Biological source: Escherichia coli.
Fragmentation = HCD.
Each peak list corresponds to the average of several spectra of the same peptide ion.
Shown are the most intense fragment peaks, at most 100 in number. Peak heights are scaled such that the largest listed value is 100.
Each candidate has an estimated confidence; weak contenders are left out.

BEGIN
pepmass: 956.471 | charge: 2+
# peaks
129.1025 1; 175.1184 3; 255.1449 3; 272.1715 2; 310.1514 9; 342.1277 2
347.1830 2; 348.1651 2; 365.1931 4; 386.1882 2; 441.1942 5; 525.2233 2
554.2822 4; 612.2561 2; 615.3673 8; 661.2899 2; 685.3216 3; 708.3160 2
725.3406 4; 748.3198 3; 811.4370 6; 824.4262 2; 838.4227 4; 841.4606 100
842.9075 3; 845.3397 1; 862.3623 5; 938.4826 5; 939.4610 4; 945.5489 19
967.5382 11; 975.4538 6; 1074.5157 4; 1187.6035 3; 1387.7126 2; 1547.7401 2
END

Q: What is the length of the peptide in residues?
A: Its length is 17 residues.

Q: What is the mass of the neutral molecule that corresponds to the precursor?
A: 1910.927 Da, obtained as 2 × (m/z − 1.00728).

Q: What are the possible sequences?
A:
1) LNHC[+57.0215]SLLVINSGNNNDK - 99%

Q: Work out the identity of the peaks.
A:
975.4538 y9
862.3623 y8
365.1931 b3
1074.5157 y10
838.4227 b7
725.3406 b6
1187.6035 y11
842.9075 y15^2+
748.3198 y7
1387.7126 y13
661.2899 y6
612.2561 b5
525.2233 b4
347.1830 b3-18
348.1651 b3-17
708.3160 b6-17
1547.7401 y14
129.1025 y1-18
845.3397 y8-17

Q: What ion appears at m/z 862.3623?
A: The peak at m/z 862.3623 belongs to y8, i.e. the last 8 residues (NSGNNNDK), charge 1+.

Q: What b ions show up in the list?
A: b3, b4, b5, b6 and b7.

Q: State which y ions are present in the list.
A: y6, y7, y8, y9, y10, y11, y13, y14 and y15.